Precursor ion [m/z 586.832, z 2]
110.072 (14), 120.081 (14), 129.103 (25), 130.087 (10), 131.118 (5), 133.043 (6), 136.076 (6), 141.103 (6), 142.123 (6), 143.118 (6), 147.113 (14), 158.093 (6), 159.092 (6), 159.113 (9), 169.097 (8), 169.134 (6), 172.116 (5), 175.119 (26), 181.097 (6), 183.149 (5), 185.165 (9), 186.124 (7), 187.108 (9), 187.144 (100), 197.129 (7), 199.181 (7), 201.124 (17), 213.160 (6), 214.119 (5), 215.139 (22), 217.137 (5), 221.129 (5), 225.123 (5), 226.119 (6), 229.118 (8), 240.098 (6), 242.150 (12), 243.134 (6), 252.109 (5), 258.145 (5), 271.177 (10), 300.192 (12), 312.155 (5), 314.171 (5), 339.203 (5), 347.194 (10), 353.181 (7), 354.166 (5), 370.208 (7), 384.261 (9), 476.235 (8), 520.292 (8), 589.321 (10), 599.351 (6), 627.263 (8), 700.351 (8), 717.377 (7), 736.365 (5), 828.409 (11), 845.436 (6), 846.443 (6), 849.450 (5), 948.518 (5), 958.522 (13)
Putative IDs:
1. TILQQLEAEK (confidence 99%)
Formula: C51H89N13O18 | Calculated mass: 1171.6449 Da | Explained intensity: 44% | Cleavages seen: 7 of 9 | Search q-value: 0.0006 | Neutral mass: 1171.649 Da | Stretches of unproven order: T1-I2, A8-E9
Assigned peaks:
ion	m/z
y1-H2O	129.103
y1-NH3	130.087
y1	147.113
a2	187.144
b2-H2O	197.129
b2	215.139
y2-H2O	258.145
int(LEA)	314.171
y3	347.194
int(LQQ)	370.208
y4	476.235
y5	589.321
y6-NH3	700.351
y6	717.377
y7-NH3	828.409
y7	845.436
y7 isotope	846.443
y8	958.522

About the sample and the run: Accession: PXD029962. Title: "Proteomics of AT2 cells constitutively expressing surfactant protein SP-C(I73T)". The specimen is from Mus musculus. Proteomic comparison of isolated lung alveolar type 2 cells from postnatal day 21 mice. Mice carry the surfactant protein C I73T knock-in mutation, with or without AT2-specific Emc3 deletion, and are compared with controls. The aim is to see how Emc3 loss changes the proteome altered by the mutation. Experimental condition: strain: C57BL/6J; material: isolated lung alveolar type 2 cells; genotype: Sftpc I73T knock-in (I73T/CreERT). The peptides result from digestion with trypsin. Setup: Q Exactive HF, HCD.